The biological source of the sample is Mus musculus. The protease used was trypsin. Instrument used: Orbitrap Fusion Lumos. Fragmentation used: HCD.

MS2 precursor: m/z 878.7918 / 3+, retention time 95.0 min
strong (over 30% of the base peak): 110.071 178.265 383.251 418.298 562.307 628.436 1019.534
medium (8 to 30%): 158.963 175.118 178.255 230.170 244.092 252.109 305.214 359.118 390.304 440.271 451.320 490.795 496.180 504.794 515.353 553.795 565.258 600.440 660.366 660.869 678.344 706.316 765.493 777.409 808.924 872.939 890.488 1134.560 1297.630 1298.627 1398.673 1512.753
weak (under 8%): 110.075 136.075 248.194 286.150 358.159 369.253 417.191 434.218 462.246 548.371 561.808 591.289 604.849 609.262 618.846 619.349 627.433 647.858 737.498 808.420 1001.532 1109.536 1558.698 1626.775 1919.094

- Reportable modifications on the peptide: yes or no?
  Yes, it is modified: a TMTpro tag on the N-terminus.

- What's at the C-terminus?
  Residue: arginine (R).

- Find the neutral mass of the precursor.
  The value is 2633.354 Da, the product of (m/z − 1.00728) and 3.

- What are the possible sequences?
  (+304.21)-IPIHNEDITYDELVLMMQR
Chance of being right: 99%
Other candidates: none close

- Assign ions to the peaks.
  Imm-H 110.071
Imm-Y 136.075
y1 175.118
int(NE) 244.092
int(HN) 252.109
y2-NH3 286.150
cleaved tag 305.214
int(EDI) 358.159
int(NED) 359.118
b4^2 383.251
a1 390.304
y3-NH3 417.191
b1 418.298
y3 434.218
b5^2 440.271
int(PIHN) 462.246
int(HNED) 496.180
b6^2 504.794
b2 515.353
b7-NH3^2 553.795
b7^2 562.307
y4 565.258
int(PIHNE) 591.289
a3 600.440
b8^2 618.846
b8^2 13C 619.349
b3 628.436
b9-H2O^2 660.366
b9-H2O^2 13C 660.869
y5 678.344
int(PIHNED) 706.316
a4 737.498
b4 765.493
y6 777.409
b11^2 808.420
b11^2 13C 808.924
b12^2 872.939
y7 890.488
y8-H2O 1001.532
y8 1019.534
y9 1134.560
y10 1297.630
y10 13C 1298.627
y11 1398.673
y13 1626.775

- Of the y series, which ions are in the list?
  y1, y3, y4, y5, y6, y7, y8, y9, y10, y11 and y13.

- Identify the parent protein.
  TFG protein (Tfg, Q9Z1A1), residues 24 to 42.

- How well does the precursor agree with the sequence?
  m/z calculated: 878.7912. Resulting error: +0.7 ppm.